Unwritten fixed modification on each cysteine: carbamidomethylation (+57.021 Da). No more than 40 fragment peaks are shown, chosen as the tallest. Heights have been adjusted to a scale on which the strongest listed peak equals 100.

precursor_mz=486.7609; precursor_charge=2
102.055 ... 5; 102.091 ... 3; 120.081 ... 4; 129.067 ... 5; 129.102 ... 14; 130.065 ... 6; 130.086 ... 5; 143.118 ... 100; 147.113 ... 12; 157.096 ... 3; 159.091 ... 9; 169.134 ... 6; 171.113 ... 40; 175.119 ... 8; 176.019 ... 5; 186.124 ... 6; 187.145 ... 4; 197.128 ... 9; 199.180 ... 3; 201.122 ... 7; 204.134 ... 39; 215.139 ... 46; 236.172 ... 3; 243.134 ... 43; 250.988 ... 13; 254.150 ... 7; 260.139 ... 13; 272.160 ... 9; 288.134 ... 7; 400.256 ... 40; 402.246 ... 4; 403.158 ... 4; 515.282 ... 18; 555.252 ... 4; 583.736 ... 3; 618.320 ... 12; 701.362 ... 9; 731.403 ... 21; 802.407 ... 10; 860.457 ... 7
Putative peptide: GLTWDPVGK (confidence 99%)
Modified residues: none | Chemical formula: C45H69N11O13 | Theoretical neutral mass: 971.5076 Da | Error: -0.4 ppm | Cleavages seen: 6 of 8 | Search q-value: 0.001 | Residues whose order the peaks leave open: G1-L2, P6-V7
Ions assigned:
129.10,y1-H2O
130.09,y1-NH3
143.12,a2
147.11,y1
157.10,int VG
159.09,W immonium
169.13,int PV-CO
171.11,b2
186.12,y2-H2O
187.15,int LT-CO
197.13,int PV
204.13,y2
215.14,int LT
254.15,b3-H2O
260.14,int TW-CO
272.16,b3
288.13,int TW
400.26,y4
403.16,int TWD
515.28,y5
555.25,b5-H2O
701.36,y6
802.41,y7

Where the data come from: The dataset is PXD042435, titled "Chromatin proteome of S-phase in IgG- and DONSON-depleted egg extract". Organism: Xenopus laevis. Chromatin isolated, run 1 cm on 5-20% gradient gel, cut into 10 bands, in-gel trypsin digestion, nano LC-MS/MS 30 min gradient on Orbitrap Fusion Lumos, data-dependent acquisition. Experimental condition: material: egg extract replicating chromatin; fraction: band 06. The enzyme used for digestion was trypsin. The instrument used was Orbitrap Fusion Lumos.